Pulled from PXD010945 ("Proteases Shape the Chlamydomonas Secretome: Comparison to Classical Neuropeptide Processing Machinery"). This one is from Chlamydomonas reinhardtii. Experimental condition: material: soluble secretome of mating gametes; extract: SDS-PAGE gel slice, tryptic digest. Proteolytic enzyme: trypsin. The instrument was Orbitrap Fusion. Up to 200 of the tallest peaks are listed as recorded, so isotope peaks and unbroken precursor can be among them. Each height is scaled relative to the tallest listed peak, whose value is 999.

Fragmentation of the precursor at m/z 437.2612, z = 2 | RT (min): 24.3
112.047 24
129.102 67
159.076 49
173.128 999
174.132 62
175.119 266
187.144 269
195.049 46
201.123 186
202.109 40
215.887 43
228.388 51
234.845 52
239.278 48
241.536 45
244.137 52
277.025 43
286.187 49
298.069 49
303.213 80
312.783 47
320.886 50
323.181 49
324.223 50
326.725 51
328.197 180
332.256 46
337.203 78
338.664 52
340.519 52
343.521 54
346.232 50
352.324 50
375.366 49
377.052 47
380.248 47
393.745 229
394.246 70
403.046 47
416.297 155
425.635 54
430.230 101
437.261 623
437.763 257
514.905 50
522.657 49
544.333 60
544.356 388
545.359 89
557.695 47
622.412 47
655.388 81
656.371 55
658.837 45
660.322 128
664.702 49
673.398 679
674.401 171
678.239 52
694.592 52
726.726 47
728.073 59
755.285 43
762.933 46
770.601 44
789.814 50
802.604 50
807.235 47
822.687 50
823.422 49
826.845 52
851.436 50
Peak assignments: 173.128 -> a2, 174.132 -> a2 13C, 175.119 -> y1, 201.123 -> b2, 286.187 -> y2-NH3, 303.213 -> y2, 328.197 -> y5-H2O^2, 337.203 -> y5^2, 393.745 -> y6^2, 394.246 -> y6^2 13C, 416.297 -> y3, 437.261 -> p^2, 437.763 -> p^2 13C, 544.356 -> y4, 545.359 -> y4 13C, 655.388 -> y5-H2O, 656.371 -> y5-NH3, 673.398 -> y5, 674.401 -> y5 13C
Peptide matches:
- SLEQIKR (confidence 99%)
Modifications: none
Mass error: -0.1 ppm
Explained intensity: 62%
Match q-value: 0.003
Protein: Serine/threonine-protein phosphatase (CHLRE_06g292550v5, Q9XGU3)
Species: Chlamydomonas reinhardtii
Measured neutral mass: 872.508 Da